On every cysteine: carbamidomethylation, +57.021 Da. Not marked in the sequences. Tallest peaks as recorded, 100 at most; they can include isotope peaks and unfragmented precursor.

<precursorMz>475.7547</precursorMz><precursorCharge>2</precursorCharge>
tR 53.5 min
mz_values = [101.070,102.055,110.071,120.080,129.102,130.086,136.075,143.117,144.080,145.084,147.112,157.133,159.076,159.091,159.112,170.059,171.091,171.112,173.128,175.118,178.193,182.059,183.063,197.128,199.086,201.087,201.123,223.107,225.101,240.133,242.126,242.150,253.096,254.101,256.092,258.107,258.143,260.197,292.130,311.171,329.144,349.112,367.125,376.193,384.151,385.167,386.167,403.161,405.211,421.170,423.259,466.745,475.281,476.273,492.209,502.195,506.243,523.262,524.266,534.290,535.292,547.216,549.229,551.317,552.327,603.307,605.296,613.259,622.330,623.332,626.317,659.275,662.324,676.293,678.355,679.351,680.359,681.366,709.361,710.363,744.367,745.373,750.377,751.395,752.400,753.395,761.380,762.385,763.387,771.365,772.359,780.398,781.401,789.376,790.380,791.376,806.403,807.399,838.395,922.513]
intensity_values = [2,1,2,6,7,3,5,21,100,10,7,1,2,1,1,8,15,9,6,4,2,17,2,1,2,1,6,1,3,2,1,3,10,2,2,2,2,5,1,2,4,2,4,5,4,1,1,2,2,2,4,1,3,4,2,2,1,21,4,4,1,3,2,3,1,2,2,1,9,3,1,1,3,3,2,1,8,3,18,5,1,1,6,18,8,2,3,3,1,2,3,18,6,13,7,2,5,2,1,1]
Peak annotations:
175.118 y1
376.193 y3
523.262 y4
622.330 y5
709.361 y6
780.398 y7
171.112 b2
242.150 b3
311.171 b4-18
143.117 a2
240.133 int(ASV-18)
258.143 int(ASV)
405.211 int(ASVF)
120.080 immonium F
524.266 y4 isotope
623.332 y5 isotope
710.363 y6 isotope
781.401 y7 isotope
Putative peptide: GLASVFSNR
Match probability: 0.99
Chemical formula: C41H67N13O13; Monoisotopic mass: 949.4981 Da; Explained intensity: 26%; Cleavages seen: 6 of 8; Species: Homo sapiens; Residues the ladder does not order: G1-L2, S7-N8

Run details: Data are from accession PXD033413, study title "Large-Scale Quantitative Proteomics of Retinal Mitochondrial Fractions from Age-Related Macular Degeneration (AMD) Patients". The sample was sourced from Homo sapiens. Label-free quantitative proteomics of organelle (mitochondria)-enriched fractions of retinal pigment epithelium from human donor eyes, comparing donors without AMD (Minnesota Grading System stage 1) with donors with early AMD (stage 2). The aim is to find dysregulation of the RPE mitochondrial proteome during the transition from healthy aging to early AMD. Digestion enzyme: trypsin. These spectra were measured on Orbitrap Fusion Lumos.